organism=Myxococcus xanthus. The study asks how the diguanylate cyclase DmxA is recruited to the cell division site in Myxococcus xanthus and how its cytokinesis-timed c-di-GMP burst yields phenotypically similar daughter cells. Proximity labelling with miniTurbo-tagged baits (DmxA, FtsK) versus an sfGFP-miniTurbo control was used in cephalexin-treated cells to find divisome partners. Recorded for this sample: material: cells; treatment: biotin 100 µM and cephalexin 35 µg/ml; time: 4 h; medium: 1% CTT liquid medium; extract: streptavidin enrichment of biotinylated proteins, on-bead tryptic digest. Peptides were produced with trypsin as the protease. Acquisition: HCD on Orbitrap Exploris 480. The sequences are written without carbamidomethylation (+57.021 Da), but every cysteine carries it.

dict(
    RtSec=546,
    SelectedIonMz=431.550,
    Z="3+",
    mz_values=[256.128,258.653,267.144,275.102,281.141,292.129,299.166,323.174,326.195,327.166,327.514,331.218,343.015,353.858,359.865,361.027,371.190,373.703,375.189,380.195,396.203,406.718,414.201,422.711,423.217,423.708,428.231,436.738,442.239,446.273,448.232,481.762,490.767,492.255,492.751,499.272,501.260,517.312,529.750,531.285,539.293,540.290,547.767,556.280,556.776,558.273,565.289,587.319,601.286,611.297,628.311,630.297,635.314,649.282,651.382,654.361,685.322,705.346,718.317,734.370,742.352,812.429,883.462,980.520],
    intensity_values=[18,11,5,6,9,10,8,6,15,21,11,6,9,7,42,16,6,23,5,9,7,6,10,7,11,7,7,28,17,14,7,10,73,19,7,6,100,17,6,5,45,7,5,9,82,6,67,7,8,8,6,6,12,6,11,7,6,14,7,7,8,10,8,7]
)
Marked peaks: y2 +RR at 331.218, y4(2+) +AN at 258.653, y5(2+) +E at 323.174, y6(2+) +N at 380.195, y7(2+) +L at 436.738, y8(2+) +E at 501.260, y9(2+) +Q at 565.289, b2 +YQ at 292.129, y3-NH3 at 428.231, y4-NH3 at 499.272, y5-NH3 at 628.311, y6-NH3 at 742.352, y6-H2O(2+) at 371.190, y8-H2O(2+) at 492.255, y8-NH3(2+) at 492.751, y9-H2O(2+) at 556.280, y9-NH3(2+) at 556.776, b2-NH3 at 275.102
Best match: YQELNEANRR [confident, 99%]
Modified residues: none
Bond coverage: 7 of 9
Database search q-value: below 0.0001
Measured neutral mass: 1291.628 Da